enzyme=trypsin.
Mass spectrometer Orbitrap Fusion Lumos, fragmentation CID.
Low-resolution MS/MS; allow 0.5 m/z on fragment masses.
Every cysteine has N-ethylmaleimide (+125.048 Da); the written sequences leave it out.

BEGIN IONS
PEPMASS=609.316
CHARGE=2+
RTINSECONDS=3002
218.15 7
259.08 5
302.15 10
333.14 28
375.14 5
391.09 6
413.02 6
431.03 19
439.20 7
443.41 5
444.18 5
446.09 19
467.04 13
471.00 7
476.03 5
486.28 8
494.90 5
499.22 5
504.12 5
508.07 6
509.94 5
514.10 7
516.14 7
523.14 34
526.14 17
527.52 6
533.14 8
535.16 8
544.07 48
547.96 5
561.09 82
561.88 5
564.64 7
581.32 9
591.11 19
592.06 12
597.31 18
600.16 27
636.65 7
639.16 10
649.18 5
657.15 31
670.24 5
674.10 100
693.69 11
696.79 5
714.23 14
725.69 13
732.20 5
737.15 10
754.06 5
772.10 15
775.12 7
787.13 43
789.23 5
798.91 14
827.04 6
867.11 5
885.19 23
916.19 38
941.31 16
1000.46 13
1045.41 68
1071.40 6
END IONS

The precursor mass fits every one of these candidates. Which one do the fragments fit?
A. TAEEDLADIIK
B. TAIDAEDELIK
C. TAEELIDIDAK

Answer C: TAEELIDIDAK. The number of matched b and y ions is 7 for A, 4 for B and 17 for C.

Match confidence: 99%
Fragment ions:
218.15: y2
302.15: b3
333.14: y3
413.02: b4-H2O
431.03: b4
446.09: y4
516.14: a5
523.14: y9++
526.14: b5-H2O
544.07: b5
561.09: y5
600.16: prec-H2O++
639.16: b6-H2O
657.15: b6
674.10: y6
754.06: b7-H2O
772.10: b7
787.13: y7
885.19: b8
916.19: y8
1000.46: b9
1045.41: y9
1071.40: b10